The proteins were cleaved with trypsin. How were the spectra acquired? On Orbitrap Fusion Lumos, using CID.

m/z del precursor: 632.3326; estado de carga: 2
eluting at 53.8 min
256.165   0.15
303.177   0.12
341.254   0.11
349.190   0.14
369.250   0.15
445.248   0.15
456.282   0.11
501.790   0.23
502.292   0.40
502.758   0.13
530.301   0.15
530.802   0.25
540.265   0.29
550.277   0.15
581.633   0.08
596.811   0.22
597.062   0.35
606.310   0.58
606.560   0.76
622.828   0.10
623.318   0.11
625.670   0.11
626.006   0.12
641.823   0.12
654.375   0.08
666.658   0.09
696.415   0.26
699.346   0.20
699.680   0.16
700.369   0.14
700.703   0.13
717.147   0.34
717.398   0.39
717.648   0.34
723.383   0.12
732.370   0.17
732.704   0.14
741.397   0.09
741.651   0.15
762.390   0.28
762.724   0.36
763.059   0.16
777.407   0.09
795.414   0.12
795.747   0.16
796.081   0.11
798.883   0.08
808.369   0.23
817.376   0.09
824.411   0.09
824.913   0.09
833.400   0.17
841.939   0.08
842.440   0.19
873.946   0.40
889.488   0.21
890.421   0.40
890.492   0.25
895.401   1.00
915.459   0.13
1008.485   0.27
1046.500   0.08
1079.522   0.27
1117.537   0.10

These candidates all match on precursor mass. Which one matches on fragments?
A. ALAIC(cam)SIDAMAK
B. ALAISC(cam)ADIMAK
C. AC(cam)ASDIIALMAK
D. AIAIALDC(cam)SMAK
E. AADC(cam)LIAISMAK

Choice B, ALAISC(cam)ADIMAK. Compare the matched b and y ions: 11 for A, 13 for B, 5 for C, 11 for D and 5 for E.

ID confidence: probable
Fragment annotation:
349.190 → y3
808.369 → y7
895.401 → y8
1008.485 → y9
1079.522 → y10
540.265 → y10 2+
596.811 → y11 2+
256.165 → b3
369.250 → b4
456.282 → b5
915.459 → b9
1046.500 → b10
1117.537 → b11
445.248 → y4-NH3
341.254 → a4
623.318 → parent-H2O 2+